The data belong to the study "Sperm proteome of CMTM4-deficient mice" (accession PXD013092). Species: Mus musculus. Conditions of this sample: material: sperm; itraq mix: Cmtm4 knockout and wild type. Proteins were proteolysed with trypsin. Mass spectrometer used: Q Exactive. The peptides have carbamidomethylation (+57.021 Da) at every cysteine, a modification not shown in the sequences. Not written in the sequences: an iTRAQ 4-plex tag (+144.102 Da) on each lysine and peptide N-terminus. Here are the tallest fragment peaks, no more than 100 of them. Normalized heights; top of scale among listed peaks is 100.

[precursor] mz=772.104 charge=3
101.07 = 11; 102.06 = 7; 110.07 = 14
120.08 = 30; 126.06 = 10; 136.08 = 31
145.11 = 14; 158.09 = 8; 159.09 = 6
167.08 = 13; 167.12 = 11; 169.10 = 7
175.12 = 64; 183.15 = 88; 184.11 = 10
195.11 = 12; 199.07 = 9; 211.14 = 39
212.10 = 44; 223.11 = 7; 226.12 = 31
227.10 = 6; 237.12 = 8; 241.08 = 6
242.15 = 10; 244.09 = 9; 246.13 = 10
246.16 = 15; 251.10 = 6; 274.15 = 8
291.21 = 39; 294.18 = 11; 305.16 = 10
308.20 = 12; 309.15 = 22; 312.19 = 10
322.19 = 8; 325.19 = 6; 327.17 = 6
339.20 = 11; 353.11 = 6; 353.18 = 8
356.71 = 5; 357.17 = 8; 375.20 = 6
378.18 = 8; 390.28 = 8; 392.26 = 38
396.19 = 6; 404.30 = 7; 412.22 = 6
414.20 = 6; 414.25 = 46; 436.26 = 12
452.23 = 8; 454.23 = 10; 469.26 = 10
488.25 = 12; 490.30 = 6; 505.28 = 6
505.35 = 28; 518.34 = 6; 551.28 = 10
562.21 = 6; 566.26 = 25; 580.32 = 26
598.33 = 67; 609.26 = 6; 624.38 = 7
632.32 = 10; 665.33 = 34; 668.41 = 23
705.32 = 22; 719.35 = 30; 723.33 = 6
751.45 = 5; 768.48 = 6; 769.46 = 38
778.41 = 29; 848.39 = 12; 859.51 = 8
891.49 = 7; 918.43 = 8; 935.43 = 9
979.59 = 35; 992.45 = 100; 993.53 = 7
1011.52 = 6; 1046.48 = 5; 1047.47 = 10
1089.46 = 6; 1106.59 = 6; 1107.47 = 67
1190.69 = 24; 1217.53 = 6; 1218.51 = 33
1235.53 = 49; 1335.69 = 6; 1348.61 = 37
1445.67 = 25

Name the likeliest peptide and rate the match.
1) TPAPSPQTSLPNPITYLTK	99%

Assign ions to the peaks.
y1 +K	291.21
y2 +T	392.26
y3 +L	505.35
y4 +Y	668.41
y5 +T	769.46
y7 +PI	979.59
y7++	490.30
y9 +PN	1190.69
b1 +T	246.16
b3 +PA	414.25
b5 +PS	598.33
b9	1011.52
b12 +LPN	1335.69
y5-H2O	751.45
b5-H2O	580.32
b10-H2O	1106.59
int(PIT-H2O)	294.18
int(PNP)	309.15
int(PIT)	312.19
int(PQT)	327.17
int(PAPS)	353.18
int(SPQT)	414.20
immonium Q	101.07
immonium Y	136.08
intact tag	145.11

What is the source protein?
NADH dehydrogenase [ubiquinone] 1 beta subcomplex subunit 10 (Ndufb10, Q9DCS9), residues 17 to 35.

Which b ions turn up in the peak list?
b1, b3, b5, b9 and b12.

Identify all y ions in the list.
y1, y2, y3, y4, y5, y7 and y9.